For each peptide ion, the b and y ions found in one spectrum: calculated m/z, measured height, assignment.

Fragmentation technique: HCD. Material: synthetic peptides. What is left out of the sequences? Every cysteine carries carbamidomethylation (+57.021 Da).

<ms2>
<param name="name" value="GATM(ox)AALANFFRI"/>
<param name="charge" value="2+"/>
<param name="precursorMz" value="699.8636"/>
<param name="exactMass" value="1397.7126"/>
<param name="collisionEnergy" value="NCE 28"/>
<mz>129.066 230.114 288.203 377.149 435.271 448.186 519.223 582.340 585.310 632.307 634.316 635.834 696.383 703.344 767.420 817.387 880.504 951.541 964.456 1022.578 1169.614 1270.661</mz>
<intensity>20 170 270 140 250 260 320 240 110 170 50 190 539 80 999 10 839 759 20 599 80 10</intensity>
<annotation>"b2" "b3" "y2" "b4" "y3" "b5" "b6" "y4" "y10^2" "b7" "b12^2" "y11^2" "y5" "b8" "y6" "b9" "y7" "y8" "b10" "y9" "y10" "y11"</annotation>
</ms2>

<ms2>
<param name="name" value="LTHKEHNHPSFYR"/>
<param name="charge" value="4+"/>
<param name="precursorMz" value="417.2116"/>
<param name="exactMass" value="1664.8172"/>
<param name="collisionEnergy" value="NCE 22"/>
<mz>215.139 333.170 335.171 338.182 352.198 394.532 403.701 438.883 460.722 484.569 485.251 499.252 518.252 529.252 572.283 593.773 657.821 669.336</mz>
<intensity>80 40 999 20 20 60 10 40 20 859 609 559 969 40 150 40 80 100</intensity>
<annotation>"b2" "b8^3" "y5^2" "y2" "b3" "b10^3" "y6^2" "y10^3" "y7^2" "y11^3" "y3" "b8^2" "y12^3" "y8^2" "y4" "y9^2" "y10^2" "y5"</annotation>
</ms2>

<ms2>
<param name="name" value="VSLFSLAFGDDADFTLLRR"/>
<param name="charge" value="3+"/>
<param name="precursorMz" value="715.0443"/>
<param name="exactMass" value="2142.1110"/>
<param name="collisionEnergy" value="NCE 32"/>
<mz>175.119 187.108 300.192 403.256 444.304 460.769 496.288 553.801 611.315 639.826 658.436 713.360 748.878 805.420 848.936 920.531 922.471 979.013 991.568 1022.529 1106.595 1278.644</mz>
<intensity>150 150 50 290 10 20 370 430 50 320 20 549 779 300 999 20 649 190 70 230 40 20</intensity>
<annotation>"y1" "b2" "b3" "y6^2" "y3" "y7^2" "y8^2" "y9^2" "y10^2" "y11^2" "y5" "y12^2" "y13^2" "y14^2" "y15^2" "y7" "y16^2" "y17^2" "y8" "y18^2" "y9" "y11"</annotation>
</ms2>

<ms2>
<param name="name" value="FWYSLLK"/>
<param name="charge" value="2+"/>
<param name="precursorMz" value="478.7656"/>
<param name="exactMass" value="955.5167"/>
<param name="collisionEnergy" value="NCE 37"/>
<mz>147.113 260.197 334.155 373.281 460.313 497.218 623.376 809.456</mz>
<intensity>589 829 320 300 549 20 999 300</intensity>
<annotation>"y1" "y2" "b2" "y3" "y4" "b3" "y5" "y6"</annotation>
</ms2>

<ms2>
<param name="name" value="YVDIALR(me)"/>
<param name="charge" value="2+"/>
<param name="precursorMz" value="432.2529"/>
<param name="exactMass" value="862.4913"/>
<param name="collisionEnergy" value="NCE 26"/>
<mz>189.135 263.139 302.219 373.256 378.166 486.340 601.367 700.435</mz>
<intensity>40 120 20 110 70 130 999 140</intensity>
<annotation>"y1" "b2" "y2" "y3" "b3" "y4" "y5" "y6"</annotation>
</ms2>

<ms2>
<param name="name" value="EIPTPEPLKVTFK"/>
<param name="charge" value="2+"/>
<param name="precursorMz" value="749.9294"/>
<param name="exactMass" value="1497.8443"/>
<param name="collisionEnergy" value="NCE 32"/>
<mz>147.113 243.134 294.181 340.187 395.229 416.768 441.234 481.289 494.297 529.816 580.340 622.392 628.866 685.408 735.476 832.529 961.572 1058.625 1159.672 1256.725</mz>
<intensity>80 130 70 30 80 190 10 20 70 999 220 70 519 40 20 729 70 799 100 290</intensity>
<annotation>"y1" "b2" "y2" "b3" "y3" "y7^2" "b4" "y8^2" "y4" "y9^2" "y10^2" "y5" "y11^2" "y12^2" "y6" "y7" "y8" "y9" "y10" "y11"</annotation>
</ms2>

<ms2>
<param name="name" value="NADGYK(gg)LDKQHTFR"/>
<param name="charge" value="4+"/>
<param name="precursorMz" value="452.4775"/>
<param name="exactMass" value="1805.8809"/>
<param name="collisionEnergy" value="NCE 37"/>
<mz>175.119 186.087 280.651 322.187 382.172 408.727 423.235 466.241 483.925 502.932 522.783 560.294 643.852 688.353 725.383 753.894 811.408 816.448 931.474 1044.558</mz>
<intensity>490 140 170 280 80 290 719 380 70 40 490 999 240 589 100 70 50 330 350 180</intensity>
<annotation>"y1" "b2" "y4^2" "y2" "b6^2" "y6^2" "y3" "y7^2" "y10^3" "y11^3" "y8^2" "y4" "y9^2" "y5" "y10^2" "y11^2" "y12^2" "y6" "y7" "y8"</annotation>
</ms2>

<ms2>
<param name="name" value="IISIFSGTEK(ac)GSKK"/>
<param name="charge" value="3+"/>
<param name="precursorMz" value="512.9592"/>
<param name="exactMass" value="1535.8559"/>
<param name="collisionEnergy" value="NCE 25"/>
<mz>227.175 482.259 555.793 612.335 655.851 712.393 876.479 963.511 1110.579</mz>
<intensity>80 20 120 50 999 150 20 20 30</intensity>
<annotation>"b2" "y9^2" "y10^2" "y11^2" "y12^2" "y13^2" "y8" "y9" "y10"</annotation>
</ms2>

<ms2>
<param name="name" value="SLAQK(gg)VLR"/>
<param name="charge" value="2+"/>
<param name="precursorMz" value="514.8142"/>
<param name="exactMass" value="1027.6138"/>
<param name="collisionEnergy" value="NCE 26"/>
<mz>175.119 201.123 272.160 288.203 379.238 387.271 400.219 414.756 471.298 629.409 642.357 741.425 757.468 828.505 854.509</mz>
<intensity>230 460 130 170 120 190 40 829 110 360 70 70 410 999 90</intensity>
<annotation>"y1" "b2" "b3" "y2" "y5^2" "y3" "b4" "y6^2" "y7^2" "y4" "b5" "b6" "y5" "y6" "b7"</annotation>
</ms2>

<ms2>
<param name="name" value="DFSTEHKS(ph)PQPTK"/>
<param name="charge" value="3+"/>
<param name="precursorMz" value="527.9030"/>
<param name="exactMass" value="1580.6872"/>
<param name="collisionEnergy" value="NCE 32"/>
<mz>147.113 248.160 263.103 285.666 345.213 350.135 473.272 501.742 566.263 570.325 616.787 660.303 718.298 733.837 737.323 845.379 865.418 1002.477</mz>
<intensity>140 80 220 40 529 40 40 180 50 340 160 999 20 30 80 30 70 40</intensity>
<annotation>"y1" "y2" "b2" "y5^2" "y3" "b3" "y4" "y8^2" "y9^2" "y5" "y10^2" "y11^2" "b12^2" "y12^2" "y6" "b7" "y7" "y8"</annotation>
</ms2>